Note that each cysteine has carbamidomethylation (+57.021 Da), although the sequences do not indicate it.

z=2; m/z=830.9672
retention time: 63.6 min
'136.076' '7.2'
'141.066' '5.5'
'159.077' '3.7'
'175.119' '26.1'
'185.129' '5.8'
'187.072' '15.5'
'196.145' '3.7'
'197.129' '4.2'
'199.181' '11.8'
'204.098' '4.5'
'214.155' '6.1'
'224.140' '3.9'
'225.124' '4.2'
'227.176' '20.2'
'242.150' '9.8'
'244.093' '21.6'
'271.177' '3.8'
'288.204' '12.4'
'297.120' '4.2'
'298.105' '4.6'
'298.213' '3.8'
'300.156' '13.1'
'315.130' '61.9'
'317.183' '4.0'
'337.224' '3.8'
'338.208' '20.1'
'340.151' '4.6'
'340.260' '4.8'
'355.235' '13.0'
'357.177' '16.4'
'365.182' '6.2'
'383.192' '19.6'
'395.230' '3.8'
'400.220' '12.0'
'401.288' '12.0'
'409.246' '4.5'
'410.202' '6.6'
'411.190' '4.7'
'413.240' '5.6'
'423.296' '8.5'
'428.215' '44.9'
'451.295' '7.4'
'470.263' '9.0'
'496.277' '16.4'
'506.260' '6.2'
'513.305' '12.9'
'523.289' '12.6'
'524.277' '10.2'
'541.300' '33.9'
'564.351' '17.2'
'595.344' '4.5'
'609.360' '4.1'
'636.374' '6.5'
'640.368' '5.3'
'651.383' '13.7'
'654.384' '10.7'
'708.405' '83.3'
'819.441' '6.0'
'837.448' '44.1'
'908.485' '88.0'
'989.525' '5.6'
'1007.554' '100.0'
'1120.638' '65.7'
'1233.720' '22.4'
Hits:
#1 ADQLLIVAEGSYLIR: 99%
PTMs: none
Elemental formula: C75H125N19O23
Calculated monoisotopic mass: 1659.9196 Da
Error: +0.2 ppm
Explained intensity: 85%
Protein match: N-chimaerin (CHN1, P15882)
Position in protein: 59-73
Neutral mass: 1659.920 Da
Stretches of unproven order: A1-D2
Peak annotations:
ion	m/z
y9	1007.554
y8	908.485
y6	708.405
y10	1120.638
b3	315.130
b4	428.215
y7	837.448
b5	541.300
y1	175.119
y11	1233.720
internal-DQ	244.093
internal-LL	227.176
y4	564.351
internal-DQL	357.177
b2	187.072
y5	651.383
internal-VAE	300.156
internal-QLL	355.235
a5	513.305
b5-18	523.289
y2	288.204
a4	400.220
y3	401.288
internal-LL-28	199.181
b6	654.384
b5-17	524.277
internal-QL	242.150
internal-DQLL	470.263
Imm-Y	136.076
b4-18	410.202
b6-18	636.374
internal-QL-28	214.155
y7-18	819.441
internal-IVAE	413.240
internal-LLI	340.260
b4-17	411.190
b3-17	298.105
b3-18	297.120
y2-17	271.177
a2	159.077

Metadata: The sample was taken from Homo sapiens. The fragmentation method was HCD.